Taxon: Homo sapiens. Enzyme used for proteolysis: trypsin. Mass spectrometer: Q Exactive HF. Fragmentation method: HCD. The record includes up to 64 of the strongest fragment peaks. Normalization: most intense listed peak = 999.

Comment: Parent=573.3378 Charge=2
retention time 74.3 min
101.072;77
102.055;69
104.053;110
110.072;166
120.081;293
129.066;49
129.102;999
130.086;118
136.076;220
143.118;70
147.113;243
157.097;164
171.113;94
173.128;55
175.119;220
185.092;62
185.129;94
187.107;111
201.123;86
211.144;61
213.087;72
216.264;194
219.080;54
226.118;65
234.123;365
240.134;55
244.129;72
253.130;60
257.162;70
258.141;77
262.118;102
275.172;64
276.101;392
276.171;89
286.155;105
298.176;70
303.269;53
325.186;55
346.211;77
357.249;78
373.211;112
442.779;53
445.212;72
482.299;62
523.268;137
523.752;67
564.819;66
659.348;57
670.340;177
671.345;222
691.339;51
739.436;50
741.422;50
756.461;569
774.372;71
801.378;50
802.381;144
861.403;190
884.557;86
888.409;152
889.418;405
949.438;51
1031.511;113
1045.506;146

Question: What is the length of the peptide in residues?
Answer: 10 residues in total.

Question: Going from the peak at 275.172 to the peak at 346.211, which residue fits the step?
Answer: The step is 71.039; alanine (A) has residue mass 71.037 and matches it.

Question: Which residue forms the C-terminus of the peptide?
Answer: Lysine, i.e. K.

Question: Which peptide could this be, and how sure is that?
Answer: {"NFKPSLLAQK": "near certain, 99%"}

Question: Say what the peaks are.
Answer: immonium Q 101.072; immonium F 120.081; y1-H2O+ 129.102; y1-NH3+ 130.086; y1+ 147.113; a2+ 234.123; y2-H2O+ 257.162; y2-NH3+ 258.141; b2+ 262.118; y2+ 275.172; internal-PSL 298.176; y3+ 346.211; y8++ 442.779; internal-PSLLA 482.299; p-NH3++ 564.819; y7-NH3+ 739.436; y7+ 756.461; y8+ 884.557

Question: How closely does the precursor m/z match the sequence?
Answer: By calculation the m/z is 573.3375, which means an error of +0.5 ppm.

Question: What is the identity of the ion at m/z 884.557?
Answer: At m/z 884.557: y8+, corresponding to the last 8 residues (KPSLLAQK), charge 1+.